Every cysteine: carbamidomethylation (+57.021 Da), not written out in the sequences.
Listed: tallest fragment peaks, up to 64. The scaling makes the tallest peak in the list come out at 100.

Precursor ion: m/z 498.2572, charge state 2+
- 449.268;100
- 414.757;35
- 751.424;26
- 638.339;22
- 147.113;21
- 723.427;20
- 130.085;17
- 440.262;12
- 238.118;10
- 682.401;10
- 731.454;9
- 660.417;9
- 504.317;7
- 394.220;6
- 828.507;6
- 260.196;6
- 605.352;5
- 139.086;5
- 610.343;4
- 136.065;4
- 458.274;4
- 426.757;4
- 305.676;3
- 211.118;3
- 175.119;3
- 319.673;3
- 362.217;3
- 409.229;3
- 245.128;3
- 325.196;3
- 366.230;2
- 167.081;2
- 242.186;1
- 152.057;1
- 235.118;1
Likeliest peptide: S(ph)PARPFLK
Confidence: 0.99
Modified residues: phosphorylation on S1
Molecular formula: C43H71N12O13P
Monoisotopic mass: 994.5001 Da
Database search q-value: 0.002
From protein: Microtubule cross-linking factor 1 (MTCL1, Q9Y4B5)
Protein's organism: Homo sapiens
Neutral mass: 994.500 Da
Specificity: one end was not made by the enzyme
Peak assignments:
- 449.268;100 prec-H3PO4^2
- 414.757;35 y7^2
- 751.424;26 b7-H3PO4
- 638.339;22 b6-H3PO4
- 147.113;21 y1
- 723.427;20 ?
- 130.085;17 y1-NH3
- 440.262;12 ?
- 238.118;10 b3-H3PO4
- 682.401;10 int. PARPFL
- 731.454;9 y6
- 660.417;9 y5
- 504.317;7 y4
- 394.220;6 b4-H3PO4
- 828.507;6 y7
- 260.196;6 y2
- 605.352;5 ?
- 139.086;5 ?
- 610.343;4 ?
- 136.065;4 ?
- 458.274;4 ?
- 426.757;4 ?
- 305.676;3 ?
- 211.118;3 ?
- 175.119;3 ?
- 319.673;3 b6-H3PO4^2
- 362.217;3 ?
- 409.229;3 ?
- 245.128;3 int. PF
- 325.196;3 int. PAR
- 366.230;2 y6^2
- 167.081;2 b2-H3PO4
- 242.186;1 y2-H2O
- 152.057;1 ?
- 235.118;1 ?

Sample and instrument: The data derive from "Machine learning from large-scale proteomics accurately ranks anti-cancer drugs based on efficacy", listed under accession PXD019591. The sample under study is from Homo sapiens. Experimental condition: material: cancer cell line. Enzymatic digestion was performed using trypsin. Instrument used: Q Exactive Plus.